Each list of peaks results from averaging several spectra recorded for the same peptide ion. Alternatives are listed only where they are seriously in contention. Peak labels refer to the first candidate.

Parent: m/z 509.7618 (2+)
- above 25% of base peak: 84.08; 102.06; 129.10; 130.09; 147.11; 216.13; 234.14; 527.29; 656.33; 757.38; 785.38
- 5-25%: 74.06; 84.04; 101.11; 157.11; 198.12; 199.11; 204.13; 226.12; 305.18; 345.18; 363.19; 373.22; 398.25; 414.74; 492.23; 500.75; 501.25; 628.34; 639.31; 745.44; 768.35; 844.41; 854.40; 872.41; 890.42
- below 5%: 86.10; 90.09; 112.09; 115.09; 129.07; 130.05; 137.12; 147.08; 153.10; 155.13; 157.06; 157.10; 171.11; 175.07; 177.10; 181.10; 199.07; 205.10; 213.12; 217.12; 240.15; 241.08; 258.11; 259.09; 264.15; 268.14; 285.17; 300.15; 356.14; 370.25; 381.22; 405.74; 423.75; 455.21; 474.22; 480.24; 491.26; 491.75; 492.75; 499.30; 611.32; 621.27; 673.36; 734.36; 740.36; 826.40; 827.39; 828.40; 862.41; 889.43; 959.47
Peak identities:
147.11 y1
234.14 y2
363.19 y3
492.23 y4
621.27 y5
734.36 y6
862.41 y7
285.17 b2
398.25 b3
527.29 b4
264.15 b4²⁺
656.33 b5
785.38 b6
872.41 b7
129.10 y1-H2O
130.09 y1-NH3
216.13 y2-H2O
217.12 y2-NH3
345.18 y3-H2O
474.22 y4-H2O
268.14 b2-NH3
381.22 b3-NH3
639.31 b5-NH3
768.35 b6-NH3
854.40 b7-H2O
370.25 a3
499.30 a4
628.34 a5
757.38 a6
844.41 a7
500.75 parent-H2O²⁺
501.25 parent-NH3²⁺
241.08 EE-H2O internal
259.09 EE internal
84.04 immonium E-H2O
84.08 immonium K-NH3
86.10 immonium L/I
101.11 immonium K
102.06 immonium E
112.09 immonium R-NH3
Best candidate: RQLEEESK - high, 99%
Elemental formula: C41H71N13O17; Monoisotopic mass: 1017.5091 Da; Intensity explained: 82%; Bonds covered: 7 of 7

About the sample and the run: Sample from Mus musculus. Precursors were fragmented using HCD.